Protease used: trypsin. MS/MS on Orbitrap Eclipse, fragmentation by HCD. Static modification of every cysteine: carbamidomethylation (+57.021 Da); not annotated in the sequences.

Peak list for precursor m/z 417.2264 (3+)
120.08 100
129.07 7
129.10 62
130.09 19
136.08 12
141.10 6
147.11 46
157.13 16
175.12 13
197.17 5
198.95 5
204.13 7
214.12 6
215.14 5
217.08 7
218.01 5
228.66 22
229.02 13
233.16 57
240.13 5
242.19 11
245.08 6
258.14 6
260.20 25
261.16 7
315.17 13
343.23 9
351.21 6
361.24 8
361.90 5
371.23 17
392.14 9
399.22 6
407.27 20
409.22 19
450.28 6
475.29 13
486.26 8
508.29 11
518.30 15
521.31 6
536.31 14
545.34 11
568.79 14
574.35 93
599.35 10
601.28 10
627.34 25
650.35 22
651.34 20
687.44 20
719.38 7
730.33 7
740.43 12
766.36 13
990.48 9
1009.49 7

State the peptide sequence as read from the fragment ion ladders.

The precursor, m/z 417.2264 with charge state 3+, has neutral mass 1248.657 Da.

In the y series, reading runs from the C-terminus and begins at water plus a proton (19.018):
y1 147.11: +128.09 = K
y2 260.20: +113.09 = L/I
y3 407.27: +147.07 = F
y4 536.31: +129.04 = E
y5 651.34: +115.03 = D
y6 766.36: +115.02 = D
Spacing between the final y ion and MH+: 483.30 = a gap (residues unknown)

b ions: N-terminus first, starting mass one proton (1.007):
b2 242.19: +241.18 = a gap that could be K + L/I
b3 371.23: +129.04 = E
b5 599.35: +228.12 = a gap that could be D + L/I, or E + V
b ion 990.48: +391.13 = a gap (residues unknown)
Gap from the last b ion to MH+ - H2O: 241.17 = a gap that could be K + L/I

Across the two ladders, b 371.23 to the complement of y 766.36: 113.08 = L/I

These singly charged ions give only part of the sequence: {241.18}ELDDEFLK. Each L may be isoleucine.

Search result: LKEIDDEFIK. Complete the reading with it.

Gap 241.18 -> LK (241.179)
Calculated mass 1248.660 Da; observed 1248.657 Da.

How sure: very strong
Peak identities: 147.11 -> y1 | 260.20 -> y2 | 407.27 -> y3 | 204.13 -> y3^2+ | 536.31 -> y4 | 651.34 -> y5 | 766.36 -> y6 | 568.79 -> y9^2+ | 242.19 -> b2 | 371.23 -> b3 | 599.35 -> b5 | 990.48 -> b8 | 129.10 -> y1-18 | 130.09 -> y1-17 | 518.30 -> y4-18 | 343.23 -> a3 | 392.14 -> DEF internal | 486.26 -> KEID internal | 120.08 -> immonium F
Probably mixed in: VRELELVYAR/3 at m/z 416.57, with 175.12 -> y1 | 409.22 -> y3 | 508.29 -> y4 | 627.34 -> b5 | 740.43 -> b6